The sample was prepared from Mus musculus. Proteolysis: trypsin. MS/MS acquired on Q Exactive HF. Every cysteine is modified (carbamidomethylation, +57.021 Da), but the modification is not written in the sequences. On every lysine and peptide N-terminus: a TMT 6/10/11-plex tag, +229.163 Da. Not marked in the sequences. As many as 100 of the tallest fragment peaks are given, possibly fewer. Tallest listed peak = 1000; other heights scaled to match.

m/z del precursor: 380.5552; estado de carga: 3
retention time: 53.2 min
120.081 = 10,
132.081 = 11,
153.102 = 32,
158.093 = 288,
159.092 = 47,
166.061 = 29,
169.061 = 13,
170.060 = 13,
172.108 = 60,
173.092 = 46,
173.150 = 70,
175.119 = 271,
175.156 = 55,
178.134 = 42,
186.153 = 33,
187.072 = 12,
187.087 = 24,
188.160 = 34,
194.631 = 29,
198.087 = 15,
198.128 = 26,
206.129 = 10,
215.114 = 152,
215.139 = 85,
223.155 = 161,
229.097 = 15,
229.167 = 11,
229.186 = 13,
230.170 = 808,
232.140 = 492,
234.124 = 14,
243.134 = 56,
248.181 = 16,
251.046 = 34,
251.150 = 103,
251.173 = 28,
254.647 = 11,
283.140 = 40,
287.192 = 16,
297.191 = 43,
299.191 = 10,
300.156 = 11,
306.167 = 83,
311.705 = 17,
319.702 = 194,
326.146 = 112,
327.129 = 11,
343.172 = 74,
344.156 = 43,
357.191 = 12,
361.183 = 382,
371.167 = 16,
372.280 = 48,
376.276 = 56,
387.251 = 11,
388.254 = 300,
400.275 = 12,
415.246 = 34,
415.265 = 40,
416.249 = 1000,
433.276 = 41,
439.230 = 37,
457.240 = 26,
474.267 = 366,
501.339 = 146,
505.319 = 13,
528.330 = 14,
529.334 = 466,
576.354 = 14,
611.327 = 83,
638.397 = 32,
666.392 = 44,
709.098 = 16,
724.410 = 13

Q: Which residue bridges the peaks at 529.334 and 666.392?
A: The observed gap, 137.058, agrees with the residue mass of histidine (H), 137.059.

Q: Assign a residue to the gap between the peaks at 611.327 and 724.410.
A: Difference 113.083, in line with leucine or isoleucine (L/I) (residue mass 113.084).

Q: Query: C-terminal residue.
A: R (arginine).

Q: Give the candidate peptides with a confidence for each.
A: WIHIEGR (prob. 0.99)

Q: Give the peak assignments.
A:
158.09,y1-NH3
159.09,W immonium
169.06,int EG-H2O
175.12,y1
187.07,int EG
215.11,y2-NH3
215.14,int IE-CO
223.16,int IH-CO
230.17,tag ion
232.14,y2
243.13,int IE
251.15,int IH
300.16,int IEG
306.17,y5²⁺
343.17,y3-H2O
344.16,y3-NH3
361.18,y3
388.25,a1
416.25,b1
457.24,y4-NH3
474.27,y4
501.34,a2
529.33,b2
611.33,y5
638.40,a3
666.39,b3
724.41,y6

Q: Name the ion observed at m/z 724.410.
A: The ion y6 gives the peak at m/z 724.410; it corresponds to the last 6 residues (IHIEGR), charge 1+.

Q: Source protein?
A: Ketohexokinase (Khk, P97328), residues 135 to 141.

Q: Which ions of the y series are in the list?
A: y1, y2, y3, y4, y5 and y6.